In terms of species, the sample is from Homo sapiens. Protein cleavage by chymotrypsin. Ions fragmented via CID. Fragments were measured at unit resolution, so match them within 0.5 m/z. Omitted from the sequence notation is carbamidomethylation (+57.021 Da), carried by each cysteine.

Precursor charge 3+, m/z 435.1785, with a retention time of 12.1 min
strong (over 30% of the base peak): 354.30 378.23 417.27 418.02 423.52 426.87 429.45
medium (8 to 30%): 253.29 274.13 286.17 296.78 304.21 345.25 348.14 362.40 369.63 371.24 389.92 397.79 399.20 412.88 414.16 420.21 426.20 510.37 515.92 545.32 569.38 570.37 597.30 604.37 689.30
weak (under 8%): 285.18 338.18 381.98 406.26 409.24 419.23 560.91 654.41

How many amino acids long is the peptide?
11 residues.

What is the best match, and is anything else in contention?
HHDDSDSTKDF [0.99]

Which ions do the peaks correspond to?
253.29 b(4)^2
296.78 b(5)^2
345.25 b(6)-H2O^2
354.30 b(6)^2
397.79 b(7)^2
409.24 y(3)
429.45 parent-H2O^3
510.37 y(4)
560.91 b(10)-H2O^2
597.30 y(5)